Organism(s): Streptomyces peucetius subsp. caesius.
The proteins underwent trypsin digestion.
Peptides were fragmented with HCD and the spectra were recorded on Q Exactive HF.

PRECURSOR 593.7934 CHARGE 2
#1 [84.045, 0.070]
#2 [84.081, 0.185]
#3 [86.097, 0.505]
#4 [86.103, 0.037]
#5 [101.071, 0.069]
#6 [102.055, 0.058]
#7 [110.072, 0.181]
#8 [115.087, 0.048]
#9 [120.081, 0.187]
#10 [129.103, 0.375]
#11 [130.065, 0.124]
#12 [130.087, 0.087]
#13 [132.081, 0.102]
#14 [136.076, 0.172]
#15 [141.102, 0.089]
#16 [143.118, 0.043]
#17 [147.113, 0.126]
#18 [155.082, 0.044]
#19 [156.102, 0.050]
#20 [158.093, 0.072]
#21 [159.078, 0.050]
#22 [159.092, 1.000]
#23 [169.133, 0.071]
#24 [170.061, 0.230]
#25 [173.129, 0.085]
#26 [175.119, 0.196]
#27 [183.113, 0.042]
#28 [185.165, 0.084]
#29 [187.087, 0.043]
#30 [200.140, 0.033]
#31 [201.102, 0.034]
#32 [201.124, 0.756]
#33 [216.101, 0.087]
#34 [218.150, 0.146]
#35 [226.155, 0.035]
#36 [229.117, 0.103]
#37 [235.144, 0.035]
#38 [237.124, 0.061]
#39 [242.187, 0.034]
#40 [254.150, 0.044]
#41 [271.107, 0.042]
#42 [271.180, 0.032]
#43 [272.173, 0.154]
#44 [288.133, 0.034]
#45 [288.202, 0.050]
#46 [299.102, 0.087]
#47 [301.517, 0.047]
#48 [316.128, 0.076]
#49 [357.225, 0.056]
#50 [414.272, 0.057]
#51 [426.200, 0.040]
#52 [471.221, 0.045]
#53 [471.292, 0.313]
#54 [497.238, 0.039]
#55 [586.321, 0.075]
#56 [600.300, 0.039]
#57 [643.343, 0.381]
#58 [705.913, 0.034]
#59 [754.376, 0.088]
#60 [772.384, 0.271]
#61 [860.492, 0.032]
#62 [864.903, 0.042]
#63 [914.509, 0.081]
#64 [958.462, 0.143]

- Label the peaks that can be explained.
  147.113 -> y1 | 218.150 -> y2 | 414.272 -> y4 | 471.292 -> y5 | 586.321 -> y6 | 643.343 -> y7 | 772.384 -> y8 | 958.462 -> y9 | 229.117 -> b2 | 129.103 -> y1-H2O | 130.087 -> y1-NH3 | 200.140 -> y2-H2O | 754.376 -> y8-H2O | 471.221 -> y9-NH3²⁺ | 201.124 -> a2 | 155.082 -> int GP | 254.150 -> int GPV | 288.133 -> int WE-CO | 316.128 -> int WE | 84.045 -> imm(E-H2O) | 84.081 -> imm(K-NH3) | 86.097 -> imm(L/I) | 102.055 -> imm(E) | 159.092 -> imm(W)

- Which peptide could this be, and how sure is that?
  DIWEGDGPVAK 99%